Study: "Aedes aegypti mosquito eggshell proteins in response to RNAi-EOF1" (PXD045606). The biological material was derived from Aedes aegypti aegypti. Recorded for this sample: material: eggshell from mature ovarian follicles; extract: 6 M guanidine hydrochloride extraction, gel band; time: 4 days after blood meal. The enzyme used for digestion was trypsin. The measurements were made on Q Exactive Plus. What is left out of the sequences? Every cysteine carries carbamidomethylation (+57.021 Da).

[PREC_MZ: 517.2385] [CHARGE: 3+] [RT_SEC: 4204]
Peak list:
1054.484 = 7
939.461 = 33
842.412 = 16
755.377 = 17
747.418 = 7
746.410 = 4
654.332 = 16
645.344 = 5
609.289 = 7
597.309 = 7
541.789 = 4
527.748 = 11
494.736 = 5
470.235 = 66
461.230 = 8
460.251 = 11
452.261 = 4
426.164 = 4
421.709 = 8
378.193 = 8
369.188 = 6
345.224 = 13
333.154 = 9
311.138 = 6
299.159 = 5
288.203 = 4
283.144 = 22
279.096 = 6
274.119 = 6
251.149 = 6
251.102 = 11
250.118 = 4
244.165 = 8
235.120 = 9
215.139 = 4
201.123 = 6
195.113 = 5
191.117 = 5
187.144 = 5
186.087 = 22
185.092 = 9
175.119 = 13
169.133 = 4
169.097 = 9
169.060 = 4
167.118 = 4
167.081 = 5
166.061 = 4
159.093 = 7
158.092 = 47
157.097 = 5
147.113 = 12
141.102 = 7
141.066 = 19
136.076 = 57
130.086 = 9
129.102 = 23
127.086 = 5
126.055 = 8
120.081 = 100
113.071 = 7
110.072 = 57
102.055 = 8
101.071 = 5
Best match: NAFYDPSTGHDLGR - high, 99%
Modifications: none | Elemental formula: C67H96N20O23 | Monoisotopic mass: 1548.6957 Da | Intensity explained: 73% | Bond coverage: 11 of 13 | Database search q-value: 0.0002 | Neutral mass: 1548.694 Da | Order not shown by the fragments: N1-A2, L12-G13
Interpreted peaks: imm(H) (110.072), imm(F) (120.081), imm(Y) (136.076), int. PS-CO (157.097), a2 (158.092), int. PS-H2O (167.081), b2-NH3 (169.060), y1 (175.119), int. PS (185.092), b2 (186.087), int. YD-CO (251.102), int. YD (279.096), int. FY-CO (283.144), y5^2 (299.159), int. FY (311.138), b3 (333.154), y3 (345.224), y7-H2O^2 (369.188), y7^2 (378.193), y8^2 (421.709), int. FYD (426.164), y4 (460.251), y9-H2O^2 (461.230), y9^2 (470.235), y10^2 (527.748), y5 (597.309), y6 (654.332), y7 (755.377), y8 (842.412), y9 (939.461), y10 (1054.484)